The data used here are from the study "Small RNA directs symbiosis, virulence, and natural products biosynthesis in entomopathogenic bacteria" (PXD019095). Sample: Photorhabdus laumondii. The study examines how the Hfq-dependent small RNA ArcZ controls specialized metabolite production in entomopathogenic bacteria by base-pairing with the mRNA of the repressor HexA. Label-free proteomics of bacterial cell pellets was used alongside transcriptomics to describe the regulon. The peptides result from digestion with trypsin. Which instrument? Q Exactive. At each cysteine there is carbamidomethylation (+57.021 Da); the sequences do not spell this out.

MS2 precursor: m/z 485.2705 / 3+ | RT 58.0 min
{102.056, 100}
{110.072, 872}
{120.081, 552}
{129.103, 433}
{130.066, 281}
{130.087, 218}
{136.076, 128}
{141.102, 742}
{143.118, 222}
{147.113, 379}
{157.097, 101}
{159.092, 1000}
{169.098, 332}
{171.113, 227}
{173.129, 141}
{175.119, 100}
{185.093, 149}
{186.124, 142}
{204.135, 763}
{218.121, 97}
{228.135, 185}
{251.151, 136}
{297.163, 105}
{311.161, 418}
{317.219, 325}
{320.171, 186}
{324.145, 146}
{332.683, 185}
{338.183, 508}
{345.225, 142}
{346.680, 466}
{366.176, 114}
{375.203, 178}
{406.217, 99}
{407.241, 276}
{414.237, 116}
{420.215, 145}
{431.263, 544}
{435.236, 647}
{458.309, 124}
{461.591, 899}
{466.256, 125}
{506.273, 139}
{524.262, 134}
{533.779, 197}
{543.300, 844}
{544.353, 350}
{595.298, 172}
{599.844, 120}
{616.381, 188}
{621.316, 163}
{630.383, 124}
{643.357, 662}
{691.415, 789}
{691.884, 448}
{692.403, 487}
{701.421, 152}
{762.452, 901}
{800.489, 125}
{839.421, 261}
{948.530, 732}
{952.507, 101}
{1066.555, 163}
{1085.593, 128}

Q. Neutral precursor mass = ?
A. Computed: 1452.790 Da. Method: (m/z − 1.00728) × 3.

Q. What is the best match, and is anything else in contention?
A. APSLHWAFINLGK (near certain)

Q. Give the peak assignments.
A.
ion	m/z
imm(W)	159.092
y7	762.452
y12(3+)	461.591
imm(H)	110.072
y9(2+)	543.300
y6	691.415
y2	204.135
a2	141.102
y8	948.530
y11(2+)	643.357
int(PSLH)	435.236
imm(F)	120.081
y4	431.263
int(SLH)	338.183
b6(2+)	346.680
y12(2+)	691.884
y1-H2O	129.103
y1	147.113
b2	169.098
y3	317.219
int(LG)	171.113
int(LG-CO)	143.118
y1-NH3	130.087
int(SLH-H2O)	320.171
a3	228.135
int(FIN)	375.203
int(PSLHW)	621.316
int(PS)	185.093
int(HW)	324.145
y2-H2O	186.124
b5	506.273
int(LH)	251.151
int(SLHW)	524.262
y9	1085.593
y8-NH3(2+)	466.256
y10(2+)	599.844
y4-NH3	414.237
int(PS-CO)	157.097